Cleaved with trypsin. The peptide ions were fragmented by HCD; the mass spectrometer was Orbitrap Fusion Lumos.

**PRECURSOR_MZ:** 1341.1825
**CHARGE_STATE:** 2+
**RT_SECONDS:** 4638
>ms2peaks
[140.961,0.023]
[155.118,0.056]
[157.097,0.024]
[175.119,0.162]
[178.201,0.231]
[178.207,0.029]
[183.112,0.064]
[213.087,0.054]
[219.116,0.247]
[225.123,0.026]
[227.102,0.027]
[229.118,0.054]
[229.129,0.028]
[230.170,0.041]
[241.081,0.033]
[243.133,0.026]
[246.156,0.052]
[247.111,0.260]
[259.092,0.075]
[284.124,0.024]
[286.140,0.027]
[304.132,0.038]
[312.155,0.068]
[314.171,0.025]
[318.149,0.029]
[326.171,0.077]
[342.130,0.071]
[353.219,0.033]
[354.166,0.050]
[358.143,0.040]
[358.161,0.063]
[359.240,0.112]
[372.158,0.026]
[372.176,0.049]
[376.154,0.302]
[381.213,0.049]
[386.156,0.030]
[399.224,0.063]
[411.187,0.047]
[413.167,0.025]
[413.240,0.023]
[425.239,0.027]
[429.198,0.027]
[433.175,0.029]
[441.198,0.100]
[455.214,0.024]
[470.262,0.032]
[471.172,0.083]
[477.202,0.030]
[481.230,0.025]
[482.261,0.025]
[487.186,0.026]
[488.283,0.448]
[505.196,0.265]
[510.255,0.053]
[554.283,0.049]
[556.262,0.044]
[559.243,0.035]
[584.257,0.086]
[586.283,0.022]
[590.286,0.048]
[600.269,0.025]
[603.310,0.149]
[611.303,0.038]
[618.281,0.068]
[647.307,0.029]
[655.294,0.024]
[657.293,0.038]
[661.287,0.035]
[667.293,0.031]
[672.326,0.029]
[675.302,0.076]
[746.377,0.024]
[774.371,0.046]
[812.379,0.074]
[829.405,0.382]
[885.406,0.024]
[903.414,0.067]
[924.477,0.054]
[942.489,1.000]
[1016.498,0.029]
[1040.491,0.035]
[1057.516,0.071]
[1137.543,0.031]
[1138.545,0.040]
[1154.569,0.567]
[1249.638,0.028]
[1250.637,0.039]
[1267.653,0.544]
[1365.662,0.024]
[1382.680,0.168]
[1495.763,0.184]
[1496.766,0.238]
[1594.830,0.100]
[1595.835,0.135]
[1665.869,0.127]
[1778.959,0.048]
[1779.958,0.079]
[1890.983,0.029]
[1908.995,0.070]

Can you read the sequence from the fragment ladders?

The precursor m/z of 1341.1825 at charge 2+ translates to a neutral mass of 2680.350 Da.

The y series goes from the C-terminus, and its starting value is water plus a proton (19.018):
y1 175.119: +156.101 = R
y2 246.156: +71.037 = A
y3 359.240: +113.084 = L/I
y4 488.283: +129.043 = E
y5 603.310: +115.027 = D
y7 829.405: +226.095 = a gap, perhaps E + P
y8 942.489: +113.084 = L/I
y9 1057.516: +115.027 = D
y10 1154.569: +97.053 = P
y11 1267.653: +113.084 = L/I
y12 1382.680: +115.027 = D
y13 1495.763: +113.083 = L/I
y14 1594.830: +99.067 = V
y15 1665.869: +71.039 = A
y16 1778.959: +113.090 = L/I
From the last y ion to the whole peptide (MH+): 902.40 = an unread stretch

Series: b; read from: N-terminus; start: a proton (1.007):
b2 247.111: +246.104 = a gap, perhaps M(+15.99) + V
b3 376.154: +129.043 = E
b4 505.196: +129.042 = E
b5 618.281: +113.085 = L/I
b6 675.302: +57.021 = G
b7 774.371: +99.069 = V
b8 903.414: +129.043 = E
b9 1016.498: +113.084 = L/I

Together the steps give {246.104}EELGVELAVLDLPDL{226.095}DELAR, with each open stretch written as its mass. Leu and Ile weigh the same, so both are written L.

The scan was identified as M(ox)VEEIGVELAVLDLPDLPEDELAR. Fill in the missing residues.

M(ox)V accounts for the 246.104 gap (calc. 246.104).
PE accounts for the 226.095 gap (calc. 226.095).
Its calculated mass is 2680.352 Da, and the precursor gives 2680.350.

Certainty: very high
Labelled peaks:
y1 175.12
y2 246.16
y3 359.24
y4 488.28
y5 603.31
y7 829.41
y8 942.49
y9 1057.52
y10 1154.57
y11 1267.65
y12 1382.68
y13 1495.76
y14 1594.83
y15 1665.87
y16 1778.96
b2 247.11
b3 376.15
b4 505.20
b5 618.28
b6 675.30
b7 774.37
b8 903.41
b9 1016.50
y2-NH3 229.13
y5-NH3 586.28
y7-NH3 812.38
y8-H2O 924.48
y9-NH3 1040.49
y10-NH3 1137.54
y11-H2O 1249.64
y11-NH3 1250.64
y12-NH3 1365.66
y17-NH3 1890.98
b2-CH4SO 183.11
b3-CH4SO 312.16
b3-H2O 358.14
b4-CH4SO 441.20
b4-H2O 487.19
b5-CH4SO 554.28
b5-H2O 600.27
b6-CH4SO 611.30
b6-H2O 657.29
b8-H2O 885.41
a2 219.12
a4 477.20
a5 590.29
a6 647.31
a7 746.38
GV internal 157.10
PD internal 213.09
EI-H2O internal 225.12
PE internal 227.10
VE internal 229.12
EE-H2O internal 241.08
EI internal 243.13
EE internal 259.09
GVE internal 286.14
ELA internal 314.17
DLP internal 326.17
PED internal 342.13
EEI-H2O internal 354.17
VEE internal 358.16
EEI internal 372.18
EIGV internal 399.22
VELA internal 413.24
EEIG internal 429.20
DLPE internal 455.21
PEDE internal 471.17
PEDEL internal 584.26
PEDELA internal 655.29
PDLPED internal 667.29
y10-NH3 M+1 1138.55
y13 M+1 1496.77
y14 M+1 1595.84
y16 M+1 1779.96